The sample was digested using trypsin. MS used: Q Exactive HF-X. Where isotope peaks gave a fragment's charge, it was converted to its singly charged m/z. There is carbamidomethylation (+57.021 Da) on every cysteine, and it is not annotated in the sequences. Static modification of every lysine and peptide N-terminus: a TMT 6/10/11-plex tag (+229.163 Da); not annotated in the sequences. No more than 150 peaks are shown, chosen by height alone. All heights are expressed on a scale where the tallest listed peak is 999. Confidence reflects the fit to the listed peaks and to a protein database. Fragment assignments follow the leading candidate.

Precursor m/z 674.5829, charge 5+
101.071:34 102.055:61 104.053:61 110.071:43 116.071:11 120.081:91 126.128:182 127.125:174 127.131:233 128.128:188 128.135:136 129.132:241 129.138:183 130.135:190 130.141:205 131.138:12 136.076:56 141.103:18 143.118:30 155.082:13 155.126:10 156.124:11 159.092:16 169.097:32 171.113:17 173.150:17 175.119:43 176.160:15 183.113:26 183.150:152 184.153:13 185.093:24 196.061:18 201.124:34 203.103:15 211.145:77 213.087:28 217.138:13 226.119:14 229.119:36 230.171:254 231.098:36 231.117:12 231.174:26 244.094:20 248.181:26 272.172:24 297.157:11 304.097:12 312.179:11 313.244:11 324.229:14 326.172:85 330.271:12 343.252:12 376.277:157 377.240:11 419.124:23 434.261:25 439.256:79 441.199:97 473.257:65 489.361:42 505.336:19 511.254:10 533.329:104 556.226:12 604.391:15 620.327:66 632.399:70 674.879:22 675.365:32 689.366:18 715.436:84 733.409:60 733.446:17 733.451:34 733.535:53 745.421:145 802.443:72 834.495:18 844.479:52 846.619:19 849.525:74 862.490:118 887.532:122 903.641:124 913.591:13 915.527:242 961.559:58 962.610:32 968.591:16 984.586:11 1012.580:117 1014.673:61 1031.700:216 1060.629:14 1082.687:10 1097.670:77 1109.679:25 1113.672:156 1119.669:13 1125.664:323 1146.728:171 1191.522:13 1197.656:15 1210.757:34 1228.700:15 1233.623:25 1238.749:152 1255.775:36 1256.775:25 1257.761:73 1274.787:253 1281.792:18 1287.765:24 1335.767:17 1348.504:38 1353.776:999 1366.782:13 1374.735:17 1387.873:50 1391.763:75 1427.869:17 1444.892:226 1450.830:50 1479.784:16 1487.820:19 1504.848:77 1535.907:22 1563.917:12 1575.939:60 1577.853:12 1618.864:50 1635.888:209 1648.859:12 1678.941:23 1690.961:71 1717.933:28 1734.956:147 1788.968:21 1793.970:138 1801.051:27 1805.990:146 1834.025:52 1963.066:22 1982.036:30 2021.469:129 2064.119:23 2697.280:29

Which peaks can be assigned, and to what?
376.277 (y1); 733.535 (y2); 846.619 (y3); 903.641 (y4); 1031.700 (y5); 1146.728 (y6); 1274.787 (y7); 1387.873 (y8); 1444.892 (y9); 1575.939 (y10); 1690.961 (y11); 1805.990 (y12); 745.421 (b4); 802.443 (b5); 915.527 (b6); 1012.580 (b7); 1125.664 (b8); 1238.749 (b9); 1353.776 (b10); 1450.830 (b11); 1563.917 (b12); 1678.941 (b13); 1793.970 (b14); 1982.036 (b16); 1233.623 (b20(2+)); 1014.673 (y5-NH3); 1257.761 (y7-NH3); 1427.869 (y9-NH3); 1788.968 (y12-NH3); 1335.767 (b10-H2O); 887.532 (a6); 984.586 (a7); 1097.670 (a8); 1210.757 (a9); 143.118 (int(GI-CO)); 171.113 (int(GI)); 183.150 (int(IP-CO)); 185.093 (int(PD-CO)); 201.124 (int(LD-CO)); 211.145 (int(IP)); 213.087 (int(PD)); 229.119 (int(LD)); 244.094 (int(QD)); 304.097 (int(DMG)); 324.229 (int(IPL)); 326.172 (int(LDP)); 419.124 (int(DDMG)); 439.256 (int(PLLD)); 441.199 (int(DPID)); 101.071 (Q immonium); 104.053 (M immonium); 120.081 (F immonium); 230.171 (intact tag); 126.128 (tag reporter); 127.125 (tag reporter); 127.131 (tag reporter); 128.128 (tag reporter); 128.135 (tag reporter); 129.132 (tag reporter); 129.138 (tag reporter); 130.135 (tag reporter); 130.141 (tag reporter); 131.138 (tag reporter); 184.153 (int(IP-CO) isotope); 231.174 (intact tag isotope)

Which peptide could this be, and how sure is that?
RFPDGIPLLDPIDDMGIQDQGLKK, probability 99%

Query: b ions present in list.
b4, b5, b6, b7, b8, b9, b10, b11, b12, b13, b14, b16 and b20.

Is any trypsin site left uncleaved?
Uncut after R1 and K23; total 2.